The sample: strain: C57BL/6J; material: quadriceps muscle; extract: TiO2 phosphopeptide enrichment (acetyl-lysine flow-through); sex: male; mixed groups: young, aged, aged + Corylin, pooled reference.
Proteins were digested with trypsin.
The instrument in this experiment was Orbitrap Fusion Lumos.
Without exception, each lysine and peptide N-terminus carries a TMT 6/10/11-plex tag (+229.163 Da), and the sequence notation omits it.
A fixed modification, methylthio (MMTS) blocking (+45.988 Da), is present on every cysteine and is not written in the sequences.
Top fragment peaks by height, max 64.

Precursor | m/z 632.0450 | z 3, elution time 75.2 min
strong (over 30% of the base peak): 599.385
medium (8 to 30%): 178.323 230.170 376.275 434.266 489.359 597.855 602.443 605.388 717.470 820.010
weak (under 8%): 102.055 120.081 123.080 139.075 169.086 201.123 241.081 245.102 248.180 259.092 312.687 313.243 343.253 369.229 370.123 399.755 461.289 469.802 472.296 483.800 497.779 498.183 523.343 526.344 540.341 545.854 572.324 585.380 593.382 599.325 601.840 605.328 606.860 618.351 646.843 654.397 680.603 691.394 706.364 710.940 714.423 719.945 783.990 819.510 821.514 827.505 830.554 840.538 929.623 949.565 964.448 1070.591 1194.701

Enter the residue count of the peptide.
It has 12 residues.

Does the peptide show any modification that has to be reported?
Yes, specifically phosphorylation on S6.

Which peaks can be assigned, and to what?
* 376.275 = y1 +K
* 489.359 = y2 +L
* 602.443 = y3 +I
* 717.470 = y4 +D
* 830.554 = y5 +L
* 929.623 = y6 +V
* 343.253 = b1 +I
* 399.755 = b5++
* 646.843 = b9++
* 434.266 = b6-H3PO4++
* 483.800 = b7-H3PO4++
* 540.341 = b8-H3PO4++
* 1194.701 = b9-H3PO4
* 597.855 = b9-H3PO4++
* 654.397 = b10-H3PO4++
* 710.940 = b11-H3PO4++
* 599.385 = p-H3PO4+++
* 102.055 = imm E
* 230.170 = whole tag

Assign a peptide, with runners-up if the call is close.
ILREGS[Phospho]VLDILK (0.99)

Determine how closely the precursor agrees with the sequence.
Error +1.4 ppm vs. calculated m/z 632.0441.